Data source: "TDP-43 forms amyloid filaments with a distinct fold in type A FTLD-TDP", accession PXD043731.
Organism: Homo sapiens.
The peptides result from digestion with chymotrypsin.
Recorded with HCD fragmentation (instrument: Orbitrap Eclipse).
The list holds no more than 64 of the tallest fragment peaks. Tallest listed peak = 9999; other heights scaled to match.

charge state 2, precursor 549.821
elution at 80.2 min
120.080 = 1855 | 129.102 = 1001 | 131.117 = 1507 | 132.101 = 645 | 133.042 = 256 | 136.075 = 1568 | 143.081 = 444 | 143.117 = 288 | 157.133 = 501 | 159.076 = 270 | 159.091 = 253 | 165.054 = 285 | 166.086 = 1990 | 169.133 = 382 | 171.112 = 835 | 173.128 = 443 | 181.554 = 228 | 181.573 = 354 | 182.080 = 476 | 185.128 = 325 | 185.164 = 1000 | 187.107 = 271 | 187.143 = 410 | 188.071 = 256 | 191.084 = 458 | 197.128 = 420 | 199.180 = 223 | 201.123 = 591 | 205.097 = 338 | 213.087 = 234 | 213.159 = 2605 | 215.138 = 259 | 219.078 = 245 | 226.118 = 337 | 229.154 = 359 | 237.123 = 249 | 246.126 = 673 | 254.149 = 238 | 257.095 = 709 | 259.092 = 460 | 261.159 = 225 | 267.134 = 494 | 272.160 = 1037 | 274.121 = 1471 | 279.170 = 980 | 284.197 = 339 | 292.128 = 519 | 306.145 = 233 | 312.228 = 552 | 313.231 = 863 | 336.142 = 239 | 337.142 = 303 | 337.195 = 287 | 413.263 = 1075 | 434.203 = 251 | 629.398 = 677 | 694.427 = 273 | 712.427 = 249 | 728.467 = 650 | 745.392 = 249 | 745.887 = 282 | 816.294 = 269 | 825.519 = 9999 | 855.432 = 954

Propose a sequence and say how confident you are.
LC(+57.02)PVERVLL
Estimated confidence: very strong
Other possibilities: -

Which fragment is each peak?
y(1) 132.101 | imm. C(cam) 133.042 | a(2) 246.126 | b(2) 274.121 | y(7) 2+ 413.263 | y(5) 629.398 | internal PVERVL 694.427 | y(6) 728.467 | y(7) 825.519

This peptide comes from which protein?
Rho family-interacting cell polarization regulator 1 (RIPOR1, Q6ZS17), residues 986 to 994.

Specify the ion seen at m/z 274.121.
m/z 274.121 is identified as b(2), representing the first 2 residues (LC), charge 1+.

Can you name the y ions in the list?
y1, y5, y6 and y7.